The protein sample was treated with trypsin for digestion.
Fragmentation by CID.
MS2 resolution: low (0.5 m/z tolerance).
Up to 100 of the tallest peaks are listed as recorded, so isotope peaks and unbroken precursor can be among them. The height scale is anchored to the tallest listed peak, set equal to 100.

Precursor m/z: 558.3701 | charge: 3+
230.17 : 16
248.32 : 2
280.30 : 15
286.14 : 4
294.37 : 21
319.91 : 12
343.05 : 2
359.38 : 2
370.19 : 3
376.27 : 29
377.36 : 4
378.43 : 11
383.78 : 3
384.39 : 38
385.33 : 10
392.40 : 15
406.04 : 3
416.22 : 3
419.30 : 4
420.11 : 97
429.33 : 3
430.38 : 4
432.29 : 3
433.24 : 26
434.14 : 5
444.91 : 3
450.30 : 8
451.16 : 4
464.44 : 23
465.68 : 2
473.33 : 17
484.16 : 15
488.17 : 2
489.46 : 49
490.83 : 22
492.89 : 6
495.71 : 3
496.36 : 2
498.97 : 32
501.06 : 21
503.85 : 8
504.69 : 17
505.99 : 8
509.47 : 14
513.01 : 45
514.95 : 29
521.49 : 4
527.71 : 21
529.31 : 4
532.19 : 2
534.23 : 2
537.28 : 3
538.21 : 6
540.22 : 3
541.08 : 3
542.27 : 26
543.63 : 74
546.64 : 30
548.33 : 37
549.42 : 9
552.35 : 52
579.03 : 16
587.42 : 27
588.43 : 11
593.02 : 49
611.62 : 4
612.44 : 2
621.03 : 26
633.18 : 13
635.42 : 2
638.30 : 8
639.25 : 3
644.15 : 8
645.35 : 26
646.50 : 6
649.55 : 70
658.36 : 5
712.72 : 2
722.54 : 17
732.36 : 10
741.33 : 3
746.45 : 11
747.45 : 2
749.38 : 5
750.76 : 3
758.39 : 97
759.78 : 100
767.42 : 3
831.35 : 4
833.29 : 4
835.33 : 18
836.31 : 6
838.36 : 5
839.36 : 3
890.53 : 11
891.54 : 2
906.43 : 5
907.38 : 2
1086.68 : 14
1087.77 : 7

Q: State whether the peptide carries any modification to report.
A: Yes, a TMT 6/10/11-plex tag on the N-terminus, a TMT 6/10/11-plex tag on K1 and a TMT 6/10/11-plex tag on K10.

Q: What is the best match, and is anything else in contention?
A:
#1 (tmt)-K(tmt)PVGSTGVIK(tmt) | 99%

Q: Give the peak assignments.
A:
543.63,b7²⁺
649.55,b9²⁺
552.35,precursor-H2O³⁺
593.02,b8²⁺
489.46,y2
376.27,y1
514.95,b6²⁺
587.42,b1
645.35,y4
464.44,b5²⁺
294.37,b1²⁺
392.40,b3²⁺
1086.68,y9
890.53,y7
746.45,y5
1087.77,y9 13C
646.50,y4 13C
377.36,y1 13C
891.54,y7 13C
747.45,y5 13C

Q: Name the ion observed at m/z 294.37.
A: m/z 294.37, ion b1²⁺, the first residue (K), charge 2+.

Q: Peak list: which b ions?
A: b1, b3, b5, b6, b7, b8 and b9.